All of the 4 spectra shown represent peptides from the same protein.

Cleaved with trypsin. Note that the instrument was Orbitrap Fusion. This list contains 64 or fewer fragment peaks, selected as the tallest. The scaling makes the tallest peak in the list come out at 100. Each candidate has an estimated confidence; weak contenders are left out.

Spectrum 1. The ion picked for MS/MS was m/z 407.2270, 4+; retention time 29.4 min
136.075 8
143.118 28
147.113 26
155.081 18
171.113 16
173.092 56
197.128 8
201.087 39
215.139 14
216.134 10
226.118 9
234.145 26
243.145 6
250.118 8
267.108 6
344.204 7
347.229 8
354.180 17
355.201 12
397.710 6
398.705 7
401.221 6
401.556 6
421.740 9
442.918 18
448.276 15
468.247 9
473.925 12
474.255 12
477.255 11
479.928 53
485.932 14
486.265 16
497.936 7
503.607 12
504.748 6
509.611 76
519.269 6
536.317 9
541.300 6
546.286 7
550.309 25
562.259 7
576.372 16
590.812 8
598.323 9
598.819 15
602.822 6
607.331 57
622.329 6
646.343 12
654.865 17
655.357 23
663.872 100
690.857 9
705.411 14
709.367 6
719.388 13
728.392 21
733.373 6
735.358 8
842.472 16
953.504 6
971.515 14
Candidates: {"VAELNKEHEKTLSK": "confident"}
Fragment matches:
143.118 → a2
147.113 → y1
171.113 → b2
173.092 → int AE-CO
197.128 → int TL-H2O
201.087 → int AE
215.139 → int TL
216.134 → y2-H2O
234.145 → y2
243.145 → int NK
267.108 → int EH
344.204 → y6-H2O^2
347.229 → y3
421.740 → y7^2
442.918 → y11^3
448.276 → y4
477.255 → y8-H2O^2
485.932 → y12^3
486.265 → y8^2
509.611 → y13^3
541.300 → y9-H2O^2
550.309 → y9^2
576.372 → y5
598.323 → y10-H2O^2
598.819 → y10-NH3^2
607.331 → y10^2
654.865 → y11-H2O^2
655.357 → y11-NH3^2
663.872 → y11^2
705.411 → y6
719.388 → y12-H2O^2
728.392 → y12^2
842.472 → y7
953.504 → y8-H2O
971.515 → y8

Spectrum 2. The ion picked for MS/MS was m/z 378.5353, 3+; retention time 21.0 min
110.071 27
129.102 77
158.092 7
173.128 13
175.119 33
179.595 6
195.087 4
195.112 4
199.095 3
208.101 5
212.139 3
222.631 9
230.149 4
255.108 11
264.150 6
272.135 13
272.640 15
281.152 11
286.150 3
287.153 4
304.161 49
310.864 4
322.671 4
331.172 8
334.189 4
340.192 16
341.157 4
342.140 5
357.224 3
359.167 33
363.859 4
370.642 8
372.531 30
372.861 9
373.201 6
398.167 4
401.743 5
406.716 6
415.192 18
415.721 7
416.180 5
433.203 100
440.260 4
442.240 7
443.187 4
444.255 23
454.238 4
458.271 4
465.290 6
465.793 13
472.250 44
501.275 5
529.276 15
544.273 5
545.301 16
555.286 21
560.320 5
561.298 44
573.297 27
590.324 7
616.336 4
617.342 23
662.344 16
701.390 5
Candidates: {"DRSLTKEER": "confident"}
Fragment matches:
158.092 → y1-NH3
175.119 → y1
208.101 → y3-H2O^2
212.139 → int TK-H2O
230.149 → int TK
255.108 → b2-NH3
272.135 → b2
272.640 → y4-NH3^2
281.152 → y4^2
286.150 → y2-H2O
287.153 → b5^2
304.161 → y2
322.671 → y5-H2O^2
331.172 → a3
340.192 → y8^3
341.157 → b3-H2O
342.140 → b3-NH3
357.224 → int RSL
359.167 → b3
372.531 → precursor-H2O^3
372.861 → precursor-NH3^3
406.716 → b7-H2O^2
415.192 → y3-H2O
415.721 → b7^2
416.180 → y3-NH3
433.203 → y3
444.255 → a4
454.238 → b4-H2O
458.271 → int RSLT
472.250 → b4
501.275 → y8-NH3^2
544.273 → y4-NH3
545.301 → a5
555.286 → b5-H2O
561.298 → y4
573.297 → b5
662.344 → y5
701.390 → b6

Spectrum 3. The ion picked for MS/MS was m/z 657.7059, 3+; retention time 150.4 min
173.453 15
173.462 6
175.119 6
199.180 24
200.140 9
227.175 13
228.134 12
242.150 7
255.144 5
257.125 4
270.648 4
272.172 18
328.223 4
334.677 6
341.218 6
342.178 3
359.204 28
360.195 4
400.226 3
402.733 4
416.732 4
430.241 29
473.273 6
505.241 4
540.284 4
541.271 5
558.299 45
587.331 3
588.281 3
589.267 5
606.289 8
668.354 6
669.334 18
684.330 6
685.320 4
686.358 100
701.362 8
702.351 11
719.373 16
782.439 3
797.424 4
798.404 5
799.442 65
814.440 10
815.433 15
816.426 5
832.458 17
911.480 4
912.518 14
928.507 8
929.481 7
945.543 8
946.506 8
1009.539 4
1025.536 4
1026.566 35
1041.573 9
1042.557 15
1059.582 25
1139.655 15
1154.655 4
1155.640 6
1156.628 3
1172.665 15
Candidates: {"LLTYNNILNILQQASPR": "confident"}
Fragment matches:
175.119 → y1
199.180 → a2
200.140 → int NI-CO
227.175 → b2
228.134 → int NI
242.150 → int LQ
255.144 → y2-NH3
257.125 → int QQ
270.648 → y5-H2O^2
272.172 → y2
328.223 → b3
334.677 → y6-H2O^2
341.218 → int NIL
342.178 → y3-NH3
359.204 → y3
400.226 → y7^2
430.241 → y4
473.273 → b4-H2O
505.241 → int YNNI
540.284 → y5-H2O
541.271 → y5-NH3
558.299 → y5
668.354 → y6-H2O
669.334 → y6-NH3
686.358 → y6
701.362 → b6-H2O
702.351 → b6-NH3
719.373 → b6
799.442 → y7
814.440 → b7-H2O
815.433 → b7-NH3
832.458 → b7
912.518 → y8
928.507 → b8-NH3
945.543 → b8
1009.539 → y9-NH3
1026.566 → y9
1041.573 → b9-H2O
1042.557 → b9-NH3
1059.582 → b9
1139.655 → y10
1154.655 → b10-H2O
1155.640 → b10-NH3
1172.665 → b10

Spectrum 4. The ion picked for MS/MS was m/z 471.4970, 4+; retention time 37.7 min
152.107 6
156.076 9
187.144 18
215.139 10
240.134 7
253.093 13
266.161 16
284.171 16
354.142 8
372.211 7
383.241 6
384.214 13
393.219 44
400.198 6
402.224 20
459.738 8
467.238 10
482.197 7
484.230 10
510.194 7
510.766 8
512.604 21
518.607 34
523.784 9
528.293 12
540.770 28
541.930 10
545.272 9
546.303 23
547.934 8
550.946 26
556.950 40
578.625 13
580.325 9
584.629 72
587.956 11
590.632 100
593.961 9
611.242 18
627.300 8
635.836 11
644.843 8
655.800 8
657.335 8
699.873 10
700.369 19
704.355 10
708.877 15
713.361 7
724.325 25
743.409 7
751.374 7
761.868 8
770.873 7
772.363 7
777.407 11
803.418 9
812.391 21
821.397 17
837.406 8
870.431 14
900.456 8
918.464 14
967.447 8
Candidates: {"LTDHQEIKDEKYVHK": "confident"}
Fragment matches:
187.144 → a2
215.139 → b2
253.093 → int DH
266.161 → y2-H2O
284.171 → y2
354.142 → int TDH
383.241 → y3
393.219 → y6-H2O^2
400.198 → int YVH
402.224 → y6^2
459.738 → y7^2
467.238 → precursor-NH3^4
482.197 → int TDHQ
510.194 → int DHQE
518.607 → y12^3
523.784 → y8^2
528.293 → y4-H2O
540.770 → b9^2
546.303 → y4
556.950 → y13^3
580.325 → y9^2
590.632 → y14^3
635.836 → y10-H2O^2
644.843 → y10^2
699.873 → y11-H2O^2
700.369 → y11-NH3^2
708.877 → y11^2
724.325 → b6
777.407 → y12^2
837.406 → b7
900.456 → y7-H2O
918.464 → y7

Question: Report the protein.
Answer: Galactoside ABC transporter permease (WMQ36_28045, A0ABV1DEL7, Enterocloster hominis).

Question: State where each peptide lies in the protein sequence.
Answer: DRSLTKEER (56-64), VAELNKEHEKTLSK (131-144), LTDHQEIKDEKYVHK (145-159), LLTYNNILNILQQASPR (250-266).

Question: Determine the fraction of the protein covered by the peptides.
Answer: Sequence coverage is 10% (55 of 551 residues).